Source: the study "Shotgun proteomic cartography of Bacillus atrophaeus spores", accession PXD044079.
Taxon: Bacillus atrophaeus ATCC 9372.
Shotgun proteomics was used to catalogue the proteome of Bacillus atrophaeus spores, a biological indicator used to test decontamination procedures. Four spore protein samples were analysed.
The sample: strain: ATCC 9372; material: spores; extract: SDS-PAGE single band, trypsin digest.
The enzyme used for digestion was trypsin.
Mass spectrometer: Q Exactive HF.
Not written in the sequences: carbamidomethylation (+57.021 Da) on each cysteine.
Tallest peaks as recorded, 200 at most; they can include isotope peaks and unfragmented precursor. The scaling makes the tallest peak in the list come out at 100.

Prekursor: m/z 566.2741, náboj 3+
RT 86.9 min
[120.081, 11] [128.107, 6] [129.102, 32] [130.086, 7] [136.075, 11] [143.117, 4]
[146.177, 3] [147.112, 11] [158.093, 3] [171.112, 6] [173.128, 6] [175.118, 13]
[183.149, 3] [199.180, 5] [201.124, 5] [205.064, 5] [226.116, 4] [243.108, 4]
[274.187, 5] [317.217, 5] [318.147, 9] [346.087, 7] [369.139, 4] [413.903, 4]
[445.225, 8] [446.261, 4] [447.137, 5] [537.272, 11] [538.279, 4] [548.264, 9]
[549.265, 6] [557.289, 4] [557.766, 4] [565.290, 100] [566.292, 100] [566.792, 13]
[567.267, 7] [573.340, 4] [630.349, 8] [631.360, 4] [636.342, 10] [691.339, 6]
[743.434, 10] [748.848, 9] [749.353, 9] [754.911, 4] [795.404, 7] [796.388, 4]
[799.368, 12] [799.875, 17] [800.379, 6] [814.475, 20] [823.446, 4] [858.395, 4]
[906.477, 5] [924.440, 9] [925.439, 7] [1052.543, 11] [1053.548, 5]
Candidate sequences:
1) VTDDDVKEYWEGLK - confident, 99%
Formula: C76H113N17O27
Intensity explained: 31%
Cleavages seen: 9 of 13
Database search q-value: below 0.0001
From protein: Foldase protein PrsA (prsA, A0ABM5LUI5)
Residues: 121-134
Protein's organism: Bacillus atrophaeus
Neutral mass: 1695.800 Da
Order taken from the database: D4-V6, Y9-W10, G12-L13
What each peak is: 129.10 y1-H2O, 130.09 y1-NH3, 136.08 imm Y, 147.11 y1, 173.13 a2, 201.12 b2, 317.22 y3, 346.09 int. DDD, 446.26 y4, 447.14 int. TDDD, 691.34 y11++, 748.85 y12++, 749.35 y12++ iso1, 795.40 y6, 799.37 y13++, 799.88 y13++ iso1, 800.38 y13++ iso2, 924.44 y7, 925.44 y7 iso1, 1052.54 y8, 1053.55 y8 iso1